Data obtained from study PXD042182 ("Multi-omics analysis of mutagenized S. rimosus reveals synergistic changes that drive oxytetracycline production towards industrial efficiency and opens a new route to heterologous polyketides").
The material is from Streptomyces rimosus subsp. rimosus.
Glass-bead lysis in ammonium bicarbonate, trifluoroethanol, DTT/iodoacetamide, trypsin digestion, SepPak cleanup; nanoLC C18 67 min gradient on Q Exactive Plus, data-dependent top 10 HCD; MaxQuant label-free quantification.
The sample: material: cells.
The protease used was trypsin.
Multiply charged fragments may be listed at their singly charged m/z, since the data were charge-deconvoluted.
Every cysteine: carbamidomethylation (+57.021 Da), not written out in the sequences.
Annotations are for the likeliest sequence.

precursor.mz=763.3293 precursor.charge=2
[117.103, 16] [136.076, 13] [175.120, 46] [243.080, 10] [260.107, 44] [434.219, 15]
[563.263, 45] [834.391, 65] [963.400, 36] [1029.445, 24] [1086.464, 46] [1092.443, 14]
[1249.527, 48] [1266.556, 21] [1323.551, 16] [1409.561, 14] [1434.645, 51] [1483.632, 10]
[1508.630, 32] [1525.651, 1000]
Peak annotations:
175.120,y1
434.219,y3
563.263,y4
834.391,y6
1266.556,y10
260.107,b2
963.400,b8
1092.443,b9
1029.445,y8-NH3
1086.464,y9-NH3
1249.527,y10-NH3
1409.561,y11-NH3
1525.651,precursor
136.076,Y immonium
Possible identities:
1. VCYGPDRDECVR - fairly high, 90%
Modified residues: only the fixed ones; Calculated monoisotopic mass: 1524.6449 Da; Intensity explained: 91%